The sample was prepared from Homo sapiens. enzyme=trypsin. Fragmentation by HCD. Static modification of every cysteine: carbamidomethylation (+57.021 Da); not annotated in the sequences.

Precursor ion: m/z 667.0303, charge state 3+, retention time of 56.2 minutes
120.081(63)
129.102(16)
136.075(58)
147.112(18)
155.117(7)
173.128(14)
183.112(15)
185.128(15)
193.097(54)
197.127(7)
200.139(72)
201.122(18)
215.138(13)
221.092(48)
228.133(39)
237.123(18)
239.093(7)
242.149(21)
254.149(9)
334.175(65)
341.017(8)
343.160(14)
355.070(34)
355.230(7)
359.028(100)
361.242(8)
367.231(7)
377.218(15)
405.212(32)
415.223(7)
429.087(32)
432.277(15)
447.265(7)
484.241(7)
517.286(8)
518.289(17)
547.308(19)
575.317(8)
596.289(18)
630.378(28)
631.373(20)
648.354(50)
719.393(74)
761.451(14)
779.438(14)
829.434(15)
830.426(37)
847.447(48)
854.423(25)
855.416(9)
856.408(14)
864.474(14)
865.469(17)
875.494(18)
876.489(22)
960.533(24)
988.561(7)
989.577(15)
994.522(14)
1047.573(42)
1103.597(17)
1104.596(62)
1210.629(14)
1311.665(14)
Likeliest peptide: GYLALGLTYSLQATDATLK
Probability: 99%
Alternative assignments: none
PTMs: none | Calculated monoisotopic mass: 1998.0674 Da | Mass error: +0.9 ppm | Bond coverage: 16 of 18 | Protein: Tetratricopeptide repeat protein 7A (TTC7A, Q9ULT0) | Location: 489-507 | Protein's organism: Homo sapiens | Precursor neutral mass: 1998.069 Da
Peak labels:
mz,ion
129.10,y1-H2O
136.08,immonium Y
147.11,y1
173.13,SL-CO internal
183.11,SL-H2O internal
185.13,LA internal
193.10,a2
197.13,LT-H2O internal
201.12,SL internal
215.14,LT internal
221.09,b2
242.15,LQ internal
334.18,b3
355.23,LALG internal
361.24,y3
377.22,a4
405.21,b4
415.22,y8-H2O++
432.28,y4
518.29,b5
547.31,y5
575.32,b6
648.35,y6
719.39,y7
829.43,y8-H2O
830.43,y8-NH3
847.45,y8
960.53,y9
1047.57,y10
1210.63,y11
1311.67,y12